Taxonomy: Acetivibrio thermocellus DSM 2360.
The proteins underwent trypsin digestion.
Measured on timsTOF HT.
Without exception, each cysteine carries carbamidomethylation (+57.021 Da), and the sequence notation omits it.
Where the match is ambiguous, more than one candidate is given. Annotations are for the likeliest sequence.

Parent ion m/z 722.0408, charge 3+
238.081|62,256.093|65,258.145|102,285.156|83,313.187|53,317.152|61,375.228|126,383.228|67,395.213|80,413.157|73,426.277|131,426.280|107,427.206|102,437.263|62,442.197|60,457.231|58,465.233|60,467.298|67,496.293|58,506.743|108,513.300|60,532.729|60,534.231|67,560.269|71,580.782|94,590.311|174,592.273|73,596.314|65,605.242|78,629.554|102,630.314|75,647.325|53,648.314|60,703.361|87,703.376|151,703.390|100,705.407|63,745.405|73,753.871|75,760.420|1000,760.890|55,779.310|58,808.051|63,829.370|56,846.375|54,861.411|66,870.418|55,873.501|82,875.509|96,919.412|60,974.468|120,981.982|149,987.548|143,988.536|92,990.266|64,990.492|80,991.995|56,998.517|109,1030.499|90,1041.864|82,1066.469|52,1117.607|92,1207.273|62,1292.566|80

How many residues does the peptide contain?
22 amino acid residues.

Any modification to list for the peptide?
No modification to report.

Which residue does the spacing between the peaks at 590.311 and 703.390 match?
The observed gap, 113.079, agrees with the residue mass of leucine or isoleucine (L/I), 113.084.

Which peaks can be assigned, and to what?
y3 (375.228), y5 (590.311), y6 (703.390), y7 (760.420), y8 (873.501), y8 2+ (437.263), y9 (987.548), y15 2+ (760.890), y20 2+ (990.492), b4 (313.187), b5 (426.277), b6 (513.300), b12 (1030.499), y10-NH3 (1117.607), y17-NH3 2+ (861.411), y20-NH3 2+ (981.982), internal-GLS (258.145), internal-NIG (285.156)

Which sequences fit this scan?
AIAGLSMGGGQSFNIGLTNLDK - almost certain

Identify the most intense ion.
Assignment for m/z 760.420: y7, i.e. the last 7 residues (GLTNLDK), charge 1+.